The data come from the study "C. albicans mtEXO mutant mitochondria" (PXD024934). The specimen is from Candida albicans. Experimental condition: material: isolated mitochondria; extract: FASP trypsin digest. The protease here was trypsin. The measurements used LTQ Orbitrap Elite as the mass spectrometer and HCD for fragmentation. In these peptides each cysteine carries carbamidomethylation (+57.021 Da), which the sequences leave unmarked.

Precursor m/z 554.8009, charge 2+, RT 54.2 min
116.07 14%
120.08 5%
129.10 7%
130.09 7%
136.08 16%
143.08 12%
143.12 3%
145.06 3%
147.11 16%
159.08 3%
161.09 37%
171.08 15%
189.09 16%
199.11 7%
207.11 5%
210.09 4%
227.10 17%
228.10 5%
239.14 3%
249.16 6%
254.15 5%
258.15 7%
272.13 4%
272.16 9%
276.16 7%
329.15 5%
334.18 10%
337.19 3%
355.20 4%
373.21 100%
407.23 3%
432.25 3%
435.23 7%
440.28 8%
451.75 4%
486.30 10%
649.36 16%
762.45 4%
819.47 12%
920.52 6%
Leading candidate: TSTGIYIPEK
Estimated confidence: firm
Molecular formula: C50H81N11O17; Calculated monoisotopic mass: 1107.5812 Da; Error: +5.5 ppm; Share of listed intensity explained: 82%; Backbone bonds with an ion: 8 of 9; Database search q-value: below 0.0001; Taxon: Candida albicans; Measured neutral mass: 1107.587 Da
Interpreted peaks:
147.11: y1
276.16: y2
373.21: y3
486.30: y4
649.36: y5
762.45: y6
819.47: y7
920.52: y8
189.09: b2
129.10: y1-18
130.09: y1-17
258.15: y2-18
355.20: y3-18
451.75: y8-18(2+)
171.08: b2-18
272.13: b3-18
329.15: b4-18
161.09: a2
159.08: internal TG
199.11: internal PE-28
227.10: internal PE
254.15: internal TGI-18
272.16: internal TGI
334.18: internal GIY
435.23: internal TGIY
136.08: immonium Y